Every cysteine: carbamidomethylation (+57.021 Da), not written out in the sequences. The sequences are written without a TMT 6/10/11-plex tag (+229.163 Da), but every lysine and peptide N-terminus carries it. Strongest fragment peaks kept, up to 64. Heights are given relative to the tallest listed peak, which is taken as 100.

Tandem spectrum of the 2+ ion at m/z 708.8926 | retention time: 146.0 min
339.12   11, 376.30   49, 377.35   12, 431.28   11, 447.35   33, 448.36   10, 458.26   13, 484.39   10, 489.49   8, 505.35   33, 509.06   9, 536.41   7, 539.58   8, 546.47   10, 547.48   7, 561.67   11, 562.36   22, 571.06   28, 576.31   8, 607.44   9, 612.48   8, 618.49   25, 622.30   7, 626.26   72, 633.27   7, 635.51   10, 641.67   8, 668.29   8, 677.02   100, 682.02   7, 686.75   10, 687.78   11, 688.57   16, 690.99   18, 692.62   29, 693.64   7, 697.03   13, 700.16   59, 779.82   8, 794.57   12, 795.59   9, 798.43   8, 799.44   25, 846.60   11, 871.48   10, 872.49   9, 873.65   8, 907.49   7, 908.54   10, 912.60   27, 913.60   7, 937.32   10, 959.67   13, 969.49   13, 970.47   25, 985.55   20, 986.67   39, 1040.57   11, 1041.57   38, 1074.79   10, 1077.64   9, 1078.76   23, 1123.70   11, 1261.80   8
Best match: M[+15.9949]AIMYWK (0.99)
Modified residues: oxidation on M1; Theoretical neutral mass: 1415.7711 Da; Error: -0.3 ppm; Backbone bonds with an ion: 4 of 6; Source protein: Mediator of RNA polymerase II transcription subunit 1 (MED1, Q15648); Position in protein: 187-193
Ion assignments: 376.30 y1; 562.36 y2; 969.49 y5; 1040.57 y6; 1041.57 b6; 700.16 prec-H2O++

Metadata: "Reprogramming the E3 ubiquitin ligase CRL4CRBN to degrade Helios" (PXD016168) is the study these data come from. Sample origin: Homo sapiens. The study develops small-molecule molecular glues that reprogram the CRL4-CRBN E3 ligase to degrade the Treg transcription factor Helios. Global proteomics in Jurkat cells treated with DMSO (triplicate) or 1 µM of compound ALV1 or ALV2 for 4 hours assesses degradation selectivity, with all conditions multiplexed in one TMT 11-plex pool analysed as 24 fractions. Experimental condition: run type: fraction series; strain: Jurkat; material: cells; health: T-cell acute lymphoblastic leukemia cell line; time: 4 hours; tmt channels: vehicle (DMSO) x3, ALV1 1 µM, ALV2 1 µM; fraction: 16. Digested with trypsin. Data were collected with CID fragmentation on Orbitrap Fusion Lumos. Fragment tolerance: 0.5 m/z.